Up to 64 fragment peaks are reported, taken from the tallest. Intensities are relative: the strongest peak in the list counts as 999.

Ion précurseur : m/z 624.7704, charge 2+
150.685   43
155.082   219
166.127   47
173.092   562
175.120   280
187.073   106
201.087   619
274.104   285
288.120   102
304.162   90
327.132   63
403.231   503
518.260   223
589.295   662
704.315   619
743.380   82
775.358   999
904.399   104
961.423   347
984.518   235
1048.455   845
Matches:
#1 AESGEADADVER, probability 0.99
PTMs: none; Calculated mass: 1247.5266 Da; Precursor mass error: -0.3 ppm; Organism: Pseudomonas aeruginosa; Precursor neutral mass: 1247.526 Da; Stretches of unproven order: A1-E2
Annotated peaks: 173.092 a2 | 175.120 y1 | 187.073 internal GE | 201.087 b2 | 274.104 internal ESG | 288.120 b3 | 304.162 y2 | 327.132 b4-18 | 403.231 y3 | 518.260 y4 | 589.295 y5 | 704.315 y6 | 775.358 y7 | 904.399 y8 | 961.423 y9 | 1048.455 y10

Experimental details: Derived from Pseudomonas aeruginosa PAO1. Conditions of this sample: material: cells; medium: M9 minimal medium; time: 16 h (mid-log phase). Proteins were digested with trypsin. Acquired on Q Exactive.